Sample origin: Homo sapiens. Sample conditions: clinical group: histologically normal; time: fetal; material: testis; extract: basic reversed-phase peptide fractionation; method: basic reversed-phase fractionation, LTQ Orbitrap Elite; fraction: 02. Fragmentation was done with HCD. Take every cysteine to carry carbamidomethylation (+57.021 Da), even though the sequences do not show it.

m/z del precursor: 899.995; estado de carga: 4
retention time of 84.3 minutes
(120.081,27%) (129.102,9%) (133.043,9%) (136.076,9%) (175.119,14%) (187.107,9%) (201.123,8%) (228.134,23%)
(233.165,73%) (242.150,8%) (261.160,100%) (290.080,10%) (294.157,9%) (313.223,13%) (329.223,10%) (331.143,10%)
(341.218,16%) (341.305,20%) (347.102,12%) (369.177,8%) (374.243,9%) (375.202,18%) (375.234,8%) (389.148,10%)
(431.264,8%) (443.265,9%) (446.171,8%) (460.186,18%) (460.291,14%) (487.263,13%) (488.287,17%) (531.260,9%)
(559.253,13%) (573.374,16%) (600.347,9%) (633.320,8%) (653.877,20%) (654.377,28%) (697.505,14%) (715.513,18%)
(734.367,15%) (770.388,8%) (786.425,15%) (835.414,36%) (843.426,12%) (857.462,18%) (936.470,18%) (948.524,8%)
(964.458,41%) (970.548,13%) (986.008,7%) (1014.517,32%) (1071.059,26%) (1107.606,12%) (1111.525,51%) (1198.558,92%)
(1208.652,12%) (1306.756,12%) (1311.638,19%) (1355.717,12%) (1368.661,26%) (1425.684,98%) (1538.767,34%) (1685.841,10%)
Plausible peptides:
  (ac)-LERKKREKEQFRKLFIGGLSFETTEESLR	very strong
Monoisotopic mass: 3595.9475 Da
Intensity explained: 44%
Species: Homo sapiens
Precursor neutral mass: 3595.951 Da
Order taken from the database: L1-K13, S27-L28
Ion assignments: y_13 1425.684, y_10 1198.558, y_9 1111.525, y_8 964.458, y_7 835.414, y_14 1538.767, immonium F 120.081, y_12 1368.661, internal IGG 228.134, y_11 1311.638, internal FIGG 375.202, internal IGGL 341.218, y_6 734.367, y_1 175.119, y_15++ 843.426, y_15 1685.841, internal LFI 374.243, b_13+++ 600.347, internal LFIG 431.264, y_5 633.320, y_3 375.234